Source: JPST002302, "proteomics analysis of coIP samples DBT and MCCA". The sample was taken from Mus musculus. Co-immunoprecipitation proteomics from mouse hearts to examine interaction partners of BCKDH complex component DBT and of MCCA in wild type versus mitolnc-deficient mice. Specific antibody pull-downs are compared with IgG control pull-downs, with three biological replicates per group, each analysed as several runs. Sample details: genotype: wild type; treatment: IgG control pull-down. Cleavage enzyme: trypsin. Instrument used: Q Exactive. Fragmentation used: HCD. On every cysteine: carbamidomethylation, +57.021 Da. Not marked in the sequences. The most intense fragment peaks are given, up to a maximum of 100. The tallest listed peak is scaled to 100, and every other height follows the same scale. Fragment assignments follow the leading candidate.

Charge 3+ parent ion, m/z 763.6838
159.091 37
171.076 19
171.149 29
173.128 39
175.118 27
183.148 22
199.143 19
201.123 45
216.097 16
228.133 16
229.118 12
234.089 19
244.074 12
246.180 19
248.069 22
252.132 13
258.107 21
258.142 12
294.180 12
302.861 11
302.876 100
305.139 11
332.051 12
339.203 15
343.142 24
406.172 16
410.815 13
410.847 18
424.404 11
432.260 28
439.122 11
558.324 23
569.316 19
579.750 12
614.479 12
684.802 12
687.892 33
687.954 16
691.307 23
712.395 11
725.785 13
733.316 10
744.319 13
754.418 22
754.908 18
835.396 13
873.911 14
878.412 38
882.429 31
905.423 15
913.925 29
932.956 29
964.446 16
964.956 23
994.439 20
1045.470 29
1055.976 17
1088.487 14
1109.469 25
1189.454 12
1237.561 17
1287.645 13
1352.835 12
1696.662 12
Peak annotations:
201.123 b2
173.128 a2
878.412 y14^2
159.091 Imm-W
913.925 y15^2
1045.470 y8-64
432.260 y3
1109.469 y8
343.142 b3-18
964.956 y16^2 M+1
994.439 y7
246.180 y2
569.316 y4
1237.561 y9
406.172 SGFN internal
216.097 ASG internal
964.446 y16^2
Rank 1: LSCTASGFNIKDDYM[Oxidation]HWVK selected as M+1 (probable, 85%)
PTMs: oxidation on M15
Elemental formula: C101H150N26O31S2
Calculated monoisotopic mass: 2287.0402 Da
Matched intensity: 34%
Order taken from the database: L1-S2, S6-I10, D13-M15, V18-K19